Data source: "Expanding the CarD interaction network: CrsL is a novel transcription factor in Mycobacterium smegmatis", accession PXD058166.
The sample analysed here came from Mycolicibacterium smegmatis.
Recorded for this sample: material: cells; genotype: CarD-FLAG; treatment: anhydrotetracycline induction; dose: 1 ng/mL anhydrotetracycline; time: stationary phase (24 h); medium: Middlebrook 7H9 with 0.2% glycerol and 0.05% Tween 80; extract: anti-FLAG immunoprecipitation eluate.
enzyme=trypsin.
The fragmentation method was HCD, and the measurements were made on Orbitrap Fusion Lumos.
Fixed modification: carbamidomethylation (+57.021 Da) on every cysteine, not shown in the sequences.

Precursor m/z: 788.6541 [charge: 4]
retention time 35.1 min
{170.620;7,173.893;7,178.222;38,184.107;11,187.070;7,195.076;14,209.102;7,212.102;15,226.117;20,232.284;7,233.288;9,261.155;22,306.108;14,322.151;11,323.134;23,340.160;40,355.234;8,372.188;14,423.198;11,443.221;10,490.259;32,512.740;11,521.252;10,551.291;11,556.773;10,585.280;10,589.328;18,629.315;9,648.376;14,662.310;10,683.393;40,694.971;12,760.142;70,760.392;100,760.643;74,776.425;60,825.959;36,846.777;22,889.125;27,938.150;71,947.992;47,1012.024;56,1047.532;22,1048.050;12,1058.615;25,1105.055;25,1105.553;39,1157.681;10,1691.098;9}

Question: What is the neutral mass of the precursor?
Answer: Multiplying (m/z − 1.00728) by 4 gives a neutral mass of 3150.587 Da.

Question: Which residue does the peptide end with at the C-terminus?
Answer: K = lysine.

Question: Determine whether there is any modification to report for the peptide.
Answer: None to report.

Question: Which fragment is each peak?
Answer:
* 261.155 = y2
* 490.259 = y4
* 589.328 = y5
* 1058.615 = y9
* 1157.681 = y10
* 683.393 = y12++
* 776.425 = y14++
* 825.959 = y15++
* 947.992 = y17++
* 1012.024 = y19++
* 1047.532 = y20++
* 1105.055 = y21++
* 889.125 = y25+++
* 938.150 = y26+++
* 760.142 = y28++++
* 212.102 = b2
* 340.160 = b3
* 629.315 = b12++
* 372.188 = y3-NH3
* 195.076 = b2-NH3
* 322.151 = b3-H2O
* 323.134 = b3-NH3
* 521.252 = b9-NH3++
* 556.773 = b10-NH3++
* 585.280 = b11-NH3++
* 184.107 = a2
* 187.070 = int(DA)
* 209.102 = int(AH)
* 226.117 = int(PQ)
* 423.198 = int(DAHV)
* 443.221 = int(VTQN)
* 760.392 = y28++++ isotope
* 760.643 = y28++++ 2nd isotope
* 1105.553 = y21++ isotope

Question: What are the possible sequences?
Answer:
  NPQFQTVKDAGADEVADAHVDKIIVTQNK [99%]